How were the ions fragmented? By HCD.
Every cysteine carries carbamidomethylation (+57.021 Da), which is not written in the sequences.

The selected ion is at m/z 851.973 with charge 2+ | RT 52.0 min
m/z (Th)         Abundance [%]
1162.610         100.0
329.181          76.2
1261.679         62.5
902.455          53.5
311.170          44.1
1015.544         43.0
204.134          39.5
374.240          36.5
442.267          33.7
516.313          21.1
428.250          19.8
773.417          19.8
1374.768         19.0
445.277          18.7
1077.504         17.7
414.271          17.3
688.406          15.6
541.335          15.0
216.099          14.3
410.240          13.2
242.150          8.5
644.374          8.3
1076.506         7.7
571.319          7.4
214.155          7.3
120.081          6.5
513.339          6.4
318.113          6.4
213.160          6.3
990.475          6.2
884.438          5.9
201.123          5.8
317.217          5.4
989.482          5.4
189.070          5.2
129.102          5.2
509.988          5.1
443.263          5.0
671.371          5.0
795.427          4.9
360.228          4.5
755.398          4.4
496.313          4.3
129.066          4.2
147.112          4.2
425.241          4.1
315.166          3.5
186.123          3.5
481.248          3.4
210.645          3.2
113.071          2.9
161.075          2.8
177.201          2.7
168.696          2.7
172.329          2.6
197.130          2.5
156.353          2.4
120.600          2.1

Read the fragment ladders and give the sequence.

The uncharged mass of the precursor at m/z 851.973 (2+) is 1701.931 Da.

y ions: C-terminus first, starting mass water plus a proton (19.018):
y1 147.112: +128.094 = K
y2 204.134: +57.022 = G
y3 317.217: +113.083 = L/I
y4 374.240: +57.023 = G
y5 445.277: +71.037 = A
y6 516.313: +71.036 = A
y7 644.374: +128.061 = Q
y8 773.417: +129.043 = E
y9 902.455: +129.038 = E
y10 1015.544: +113.089 = L/I
y11 1162.610: +147.066 = F
y12 1261.679: +99.069 = V
y13 1374.768: +113.089 = L/I
Beyond the last y ion, up to the whole peptide (MH+): 328.17 = a gap, left open

b ladder as read from the N-terminus, with a proton (1.007) as the base:
b2 201.123: +200.116 = possibly L/I + S, or T + V
b3 329.181: +128.058 = Q
b4 442.267: +113.086 = L/I
b5 541.335: +99.068 = V
b6 688.406: +147.071 = F

The steps fix [gap 200.116]QLVFLEEQAAGLGK, where a mass stands for residues that they leave open. L = Leu or Ile.

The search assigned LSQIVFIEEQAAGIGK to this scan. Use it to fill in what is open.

Gap 200.116 -> LS (200.116)
The whole peptide comes to 1701.930 Da, against 1701.931 measured.

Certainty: 99%
Annotation:
* 120.081 = imm F
* 129.066 = AG internal
* 129.102 = y1-H2O
* 147.112 = y1
* 186.123 = y2-H2O
* 201.123 = b2
* 204.134 = y2
* 213.160 = IV internal
* 214.155 = QI-CO internal
* 216.099 = SQ internal
* 242.150 = QI internal
* 311.170 = b3-H2O
* 317.217 = y3
* 329.181 = b3
* 360.228 = IVF internal
* 374.240 = y4
* 414.271 = a4
* 425.241 = b4-NH3
* 428.250 = y5-NH3
* 442.267 = b4
* 445.277 = y5
* 513.339 = a5
* 516.313 = y6
* 541.335 = b5
* 644.374 = y7
* 671.371 = b6-NH3
* 688.406 = b6
* 755.398 = y8-H2O
* 773.417 = y8
* 795.427 = y15++
* 884.438 = y9-H2O
* 902.455 = y9
* 1015.544 = y10
* 1162.610 = y11
* 1261.679 = y12
* 1374.768 = y13